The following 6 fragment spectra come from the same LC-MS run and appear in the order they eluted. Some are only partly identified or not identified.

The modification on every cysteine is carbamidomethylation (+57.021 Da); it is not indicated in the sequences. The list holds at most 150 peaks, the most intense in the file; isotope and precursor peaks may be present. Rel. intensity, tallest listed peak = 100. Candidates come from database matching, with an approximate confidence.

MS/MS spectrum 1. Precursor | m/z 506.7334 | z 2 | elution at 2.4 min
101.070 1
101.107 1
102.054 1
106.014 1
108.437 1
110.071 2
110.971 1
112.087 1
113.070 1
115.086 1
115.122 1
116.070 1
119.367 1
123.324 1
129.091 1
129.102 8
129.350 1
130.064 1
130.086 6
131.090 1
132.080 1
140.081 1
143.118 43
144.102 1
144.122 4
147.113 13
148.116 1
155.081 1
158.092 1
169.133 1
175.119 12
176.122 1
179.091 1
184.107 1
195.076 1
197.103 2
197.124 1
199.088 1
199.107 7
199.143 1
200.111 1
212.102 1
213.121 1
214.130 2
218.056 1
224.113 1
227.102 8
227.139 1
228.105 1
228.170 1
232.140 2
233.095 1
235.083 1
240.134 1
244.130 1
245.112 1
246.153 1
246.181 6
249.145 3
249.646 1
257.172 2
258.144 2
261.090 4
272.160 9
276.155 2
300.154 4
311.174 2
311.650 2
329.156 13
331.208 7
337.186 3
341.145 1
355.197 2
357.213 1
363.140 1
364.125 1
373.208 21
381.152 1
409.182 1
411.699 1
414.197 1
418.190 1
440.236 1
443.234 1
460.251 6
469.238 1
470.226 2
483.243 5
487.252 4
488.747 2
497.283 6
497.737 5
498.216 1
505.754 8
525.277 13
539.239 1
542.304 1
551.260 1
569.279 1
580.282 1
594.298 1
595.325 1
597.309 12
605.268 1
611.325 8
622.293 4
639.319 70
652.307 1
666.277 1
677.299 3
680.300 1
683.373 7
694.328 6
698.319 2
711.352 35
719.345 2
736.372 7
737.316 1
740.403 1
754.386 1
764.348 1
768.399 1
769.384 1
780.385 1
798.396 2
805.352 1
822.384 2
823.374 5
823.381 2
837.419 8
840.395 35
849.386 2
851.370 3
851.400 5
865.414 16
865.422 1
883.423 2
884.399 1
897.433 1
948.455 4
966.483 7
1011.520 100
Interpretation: QWEEQHR
Reliability: 0.75
Other contenders: nothing close
Annotation:
ion	m/z
y1	175.12
prec-H2O++	497.74
y5	698.32
imm. H	110.07
y5-H2O	680.30
y4-H2O	551.26
prec-NH3++	498.22
y3	440.24
y4	569.28
y6	884.40
y1-NH3	158.09
y5-NH3++	341.15
imm. E	102.05
y1 M+1	176.12
imm. R-NH3	112.09
a1	101.07

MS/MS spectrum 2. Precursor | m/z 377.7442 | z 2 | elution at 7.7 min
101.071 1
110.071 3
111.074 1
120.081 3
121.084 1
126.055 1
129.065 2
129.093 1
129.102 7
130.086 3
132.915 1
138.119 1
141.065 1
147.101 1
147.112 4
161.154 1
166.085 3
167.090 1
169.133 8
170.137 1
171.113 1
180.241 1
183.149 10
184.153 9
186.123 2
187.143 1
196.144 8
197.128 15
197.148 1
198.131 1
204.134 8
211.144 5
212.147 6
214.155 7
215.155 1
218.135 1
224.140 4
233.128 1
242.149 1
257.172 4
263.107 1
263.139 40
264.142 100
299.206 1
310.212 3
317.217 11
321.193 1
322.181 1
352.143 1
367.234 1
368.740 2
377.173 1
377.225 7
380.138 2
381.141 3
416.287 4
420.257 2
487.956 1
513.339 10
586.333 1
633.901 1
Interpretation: QLPVLGK
Reliability: 0.99
Other contenders: nothing close
Annotation:
ion	m/z
y3	317.22
y5	513.34
y2	204.13
a2	214.16
y1-H2O	129.10
y5++	257.17
y1	147.11
b2-H2O	224.14
y4	416.29
LPV internal	310.21
y1-NH3	130.09
b4-H2O	420.26
y2-H2O	186.12
prec-H2O++	368.74
PVLG internal	367.23
b3-H2O	321.19
y3-H2O	299.21
b2	242.15
a1	101.07

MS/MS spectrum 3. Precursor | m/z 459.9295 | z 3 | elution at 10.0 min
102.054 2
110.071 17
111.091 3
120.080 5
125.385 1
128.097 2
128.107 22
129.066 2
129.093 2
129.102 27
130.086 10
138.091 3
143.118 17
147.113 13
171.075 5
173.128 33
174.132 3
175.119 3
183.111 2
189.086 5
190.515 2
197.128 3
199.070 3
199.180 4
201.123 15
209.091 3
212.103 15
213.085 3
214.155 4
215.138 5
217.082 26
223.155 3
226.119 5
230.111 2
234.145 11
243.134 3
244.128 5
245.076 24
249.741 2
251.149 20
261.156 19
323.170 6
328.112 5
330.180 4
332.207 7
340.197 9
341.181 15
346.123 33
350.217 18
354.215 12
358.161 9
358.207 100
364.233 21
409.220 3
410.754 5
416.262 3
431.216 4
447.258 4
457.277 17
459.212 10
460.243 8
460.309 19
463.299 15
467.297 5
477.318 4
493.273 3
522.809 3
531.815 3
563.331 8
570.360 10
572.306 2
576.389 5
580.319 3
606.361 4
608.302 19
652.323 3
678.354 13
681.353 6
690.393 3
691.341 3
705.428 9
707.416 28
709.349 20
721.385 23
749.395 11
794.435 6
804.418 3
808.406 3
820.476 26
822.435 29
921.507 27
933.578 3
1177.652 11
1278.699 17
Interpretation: VTDEILHLVPNK
Reliability: 0.99
Other contenders: nothing close
Annotation:
ion	m/z
y3	358.21
a2	173.13
TDE internal	346.12
y6	707.42
b8	921.51
y1-H2O	129.10
ILH internal	364.23
y2	261.16
HLV internal	350.22
y11	1278.70
y4	457.28
imm. H	110.07
b2	201.12
y3-NH3	341.18
LHLV internal	463.30
y1	147.11
y6++	354.22
y10	1177.65
y5	570.36
y1-NH3	130.09
DEI internal	358.16
y3-H2O	340.20
y2-NH3	244.13
y8++	467.30
TDE-H2O internal	328.11
y7++	410.75
ILHL internal	477.32
y8	933.58
a2 M+1	174.13
EILH internal	493.27
y10-H2O++	580.32
b7	808.41
y9++	531.82
y6-NH3	690.39
y9-H2O++	522.81
b2-H2O	183.11
imm. E	102.05

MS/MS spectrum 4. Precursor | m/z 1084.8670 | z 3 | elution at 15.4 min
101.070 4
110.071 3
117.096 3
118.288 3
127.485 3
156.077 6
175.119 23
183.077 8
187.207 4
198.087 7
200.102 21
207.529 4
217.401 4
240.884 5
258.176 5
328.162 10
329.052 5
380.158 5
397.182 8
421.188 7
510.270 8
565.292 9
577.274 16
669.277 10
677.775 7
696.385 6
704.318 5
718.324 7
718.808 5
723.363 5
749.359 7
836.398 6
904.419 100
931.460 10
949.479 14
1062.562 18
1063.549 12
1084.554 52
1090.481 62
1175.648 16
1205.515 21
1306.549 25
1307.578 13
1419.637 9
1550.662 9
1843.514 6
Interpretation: AQQSLPELSNHASILIMLTDGEPTEGVMDR
Reliability: 0.90
Other contenders: nothing close
Annotation:
ion	m/z
y8	904.42
y10	1090.48
y12	1306.55
y1	175.12
y11	1205.52
b2	200.10
y5	577.27
b3	328.16
y14	1550.66
y13	1419.64
b5-H2O	510.27
b4-H2O	397.18
b2-NH3	183.08
y3	421.19
imm. Q	101.07
imm. H	110.07

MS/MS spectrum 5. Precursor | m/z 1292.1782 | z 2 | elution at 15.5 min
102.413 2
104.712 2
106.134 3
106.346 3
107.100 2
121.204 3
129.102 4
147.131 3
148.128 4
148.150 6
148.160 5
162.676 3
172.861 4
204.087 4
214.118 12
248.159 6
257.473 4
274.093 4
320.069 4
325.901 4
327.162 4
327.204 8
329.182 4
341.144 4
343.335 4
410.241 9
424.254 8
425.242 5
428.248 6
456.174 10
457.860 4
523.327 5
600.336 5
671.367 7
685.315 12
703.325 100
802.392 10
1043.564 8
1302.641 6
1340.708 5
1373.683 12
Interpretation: VNLTLADLEQLAGSDLKVPNEDTK
Reliability: 0.90
Other contenders: nothing close
Annotation:
ion	m/z
y6	703.33
b2	214.12
y6-H2O	685.32
y13	1373.68
y7	802.39
b4-H2O	410.24
y9	1043.56
b3	327.20
y2	248.16
y12	1302.64
b4	428.25
b5-H2O	523.33
PNE internal	341.14
NLT internal	329.18
y1-H2O	129.10

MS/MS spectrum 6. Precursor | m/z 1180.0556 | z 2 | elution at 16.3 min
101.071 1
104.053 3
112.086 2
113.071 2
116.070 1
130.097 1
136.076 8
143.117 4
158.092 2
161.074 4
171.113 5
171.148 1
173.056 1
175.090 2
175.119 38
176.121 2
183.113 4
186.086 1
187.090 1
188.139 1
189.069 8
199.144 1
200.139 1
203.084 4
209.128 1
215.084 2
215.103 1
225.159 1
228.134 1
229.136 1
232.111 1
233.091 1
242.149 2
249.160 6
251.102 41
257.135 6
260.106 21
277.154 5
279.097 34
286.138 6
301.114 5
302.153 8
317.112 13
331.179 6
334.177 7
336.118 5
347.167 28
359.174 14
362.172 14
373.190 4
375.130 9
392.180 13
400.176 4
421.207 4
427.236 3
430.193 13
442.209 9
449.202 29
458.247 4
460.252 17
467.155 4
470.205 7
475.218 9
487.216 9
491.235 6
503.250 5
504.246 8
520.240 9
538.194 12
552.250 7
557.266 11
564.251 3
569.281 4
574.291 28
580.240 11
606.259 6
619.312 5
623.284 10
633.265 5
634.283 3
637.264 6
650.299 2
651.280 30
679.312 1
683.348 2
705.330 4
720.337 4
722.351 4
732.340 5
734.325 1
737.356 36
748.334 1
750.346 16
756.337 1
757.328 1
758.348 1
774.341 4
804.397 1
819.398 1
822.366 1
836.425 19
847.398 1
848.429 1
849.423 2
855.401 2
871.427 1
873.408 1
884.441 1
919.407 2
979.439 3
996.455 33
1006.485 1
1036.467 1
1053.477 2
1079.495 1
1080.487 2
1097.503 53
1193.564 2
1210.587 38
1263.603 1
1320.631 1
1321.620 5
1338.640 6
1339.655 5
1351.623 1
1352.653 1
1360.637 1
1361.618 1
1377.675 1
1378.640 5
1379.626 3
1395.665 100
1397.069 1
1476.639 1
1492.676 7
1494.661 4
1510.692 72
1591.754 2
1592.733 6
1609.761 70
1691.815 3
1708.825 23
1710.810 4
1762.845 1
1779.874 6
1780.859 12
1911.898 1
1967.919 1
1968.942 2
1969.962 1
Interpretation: DYIGMAVVDGQLTCVYNLGDR
Reliability: 0.99
Other contenders: nothing close
Annotation:
ion	m/z
y12	1395.67
y13	1510.69
y14	1609.76
y9	1097.50
a2	251.10
y10	1210.59
y1	175.12
y6	737.36
b2	279.10
y8	996.46
b6	651.28
b4	449.20
y5	574.29
y3	347.17
y15	1708.83
CV internal	260.11
y7	836.43
y4	460.25
b7	750.35
GMAV internal	359.17
b3	392.18
b5	580.24
y5-NH3	557.27
a6	623.28
IGM internal	302.15
imm. Y	136.08
GM internal	189.07
a5	552.25
y13-H2O	1492.68
YIG internal	334.18
y11	1338.64
y16	1779.87
YI-CO internal	249.16
y14-NH3	1592.73
LGD internal	286.14
DGQ internal	301.11
IG internal	171.11
y11-NH3	1321.62
b6-H2O	633.27
b7-H2O	732.34
y11 M+1	1339.66
YI internal	277.15
y12-NH3	1378.64
IGMA internal	373.19
y6-NH3	720.34
GM-CO internal	161.07
IG-CO internal	143.12
a4	421.21
MA internal	203.08
a7	722.35
imm. M	104.05
y15-NH3	1691.82
y10-NH3	1193.56
y1-NH3	158.09
y14-H2O	1591.75
b8	849.42
QL internal	242.15
imm. R-NH3	112.09
y1 M+1	176.12
MA-CO internal	175.09
NL internal	228.13
VV-CO internal	171.15
y18	1967.92
CV-CO internal	232.11
VD internal	215.10
NL-CO internal	200.14
y9-H2O	1079.50
VV internal	199.14
y7-NH3	819.40
y16-NH3	1762.85
GQ internal	186.09
imm. Q	101.07
DG internal	173.06
y11-H2O	1320.63

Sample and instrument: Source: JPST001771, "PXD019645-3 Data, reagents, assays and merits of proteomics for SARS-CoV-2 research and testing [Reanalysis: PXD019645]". Cell lysates digested, peptides fractionated into many fractions (possibly stable isotope labelled), analysed by LC-MS/MS on an Orbitrap Fusion Lumos; reanalysed with MaxQuant. Experimental condition: material: cells. Peptides were generated by digestion with trypsin. Spectra were acquired on Orbitrap Fusion Lumos.